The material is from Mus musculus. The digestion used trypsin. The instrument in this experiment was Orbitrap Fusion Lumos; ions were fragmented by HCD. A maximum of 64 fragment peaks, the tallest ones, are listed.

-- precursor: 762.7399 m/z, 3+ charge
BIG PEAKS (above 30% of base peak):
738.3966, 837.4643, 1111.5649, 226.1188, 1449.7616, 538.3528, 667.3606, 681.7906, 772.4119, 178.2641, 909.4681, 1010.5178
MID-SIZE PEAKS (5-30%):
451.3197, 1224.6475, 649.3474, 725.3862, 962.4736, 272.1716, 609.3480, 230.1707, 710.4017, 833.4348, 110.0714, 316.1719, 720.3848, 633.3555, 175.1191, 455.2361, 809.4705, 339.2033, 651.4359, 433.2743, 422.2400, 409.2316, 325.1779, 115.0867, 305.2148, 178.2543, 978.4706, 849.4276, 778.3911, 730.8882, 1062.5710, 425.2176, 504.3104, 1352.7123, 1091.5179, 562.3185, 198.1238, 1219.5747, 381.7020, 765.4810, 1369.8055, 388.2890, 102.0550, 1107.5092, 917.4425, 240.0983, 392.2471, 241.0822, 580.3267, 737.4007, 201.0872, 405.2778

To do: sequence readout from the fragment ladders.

Precursor record: m/z 762.7399 | charge 3+ | neutral mass 2285.198 Da.

y series, C-terminal end first, starting from the mass of water plus a proton (19.018):
y1 175.1191: +156.1013 = R
y2 272.1716: +97.0525 = P
y3 409.2316: +137.0600 = H
y5 609.3480: +200.1164 = a gap that may be L/I + S, or T + V (this step gives no order)
y6 772.4119: +163.0639 = Y
y7 909.4681: +137.0562 = H
y8 1010.5178: +101.0497 = T
y9 1111.5649: +101.0471 = T
y10 1224.6475: +113.0826 = L/I
y11 1352.7123: +128.0648 = Q
y12 1449.7616: +97.0493 = P
Subtracting the last y ion from MH+: 836.44 = a gap (residues unknown)

b series | from N-terminus | start H+ (1.007):
b1 392.2471: +391.2398 = S with the terminal +304.21
b3 580.3267: +188.0796 = a gap that may be G + M, or S + T (this step gives no order)
b4 667.3606: +87.0339 = S
b5 738.3966: +71.0360 = A
b6 837.4643: +99.0677 = V
b8 1062.5710: +225.1067 = a gap that may be P + Q (this step gives no order)

What the steps support is [TMTpro]-S[188.0796 Da]SAVPQLTTHY[200.1164 Da]HPR; they leave the rest open. I and L are not distinguished.

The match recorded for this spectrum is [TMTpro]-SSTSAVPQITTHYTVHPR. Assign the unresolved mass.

188.0796 = ST (calculated 188.080)
200.1164 = TV (calculated 200.116)
Calculated mass 2285.209 Da; observed 2285.198 Da.

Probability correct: 90%
Interpreted peaks:
ion	m/z
imm H	110.0714
y1	175.1191
int PQ-CO	198.1238
int PQ	226.1188
y2	272.1716
cleaved tag	305.2148
int PQI	339.2033
b1	392.2471
y3	409.2316
y7++	455.2361
b3-H2O	562.3185
b3	580.3267
y5	609.3480
b4-H2O	649.3474
b4	667.3606
a5	710.4017
b5-H2O	720.3848
y12++	725.3862
b5	738.3966
y6	772.4119
a6	809.4705
b6	837.4643
y7	909.4681
y8	1010.5178
b8	1062.5710
y9	1111.5649
y10	1224.6475
y11	1352.7123
y12	1449.7616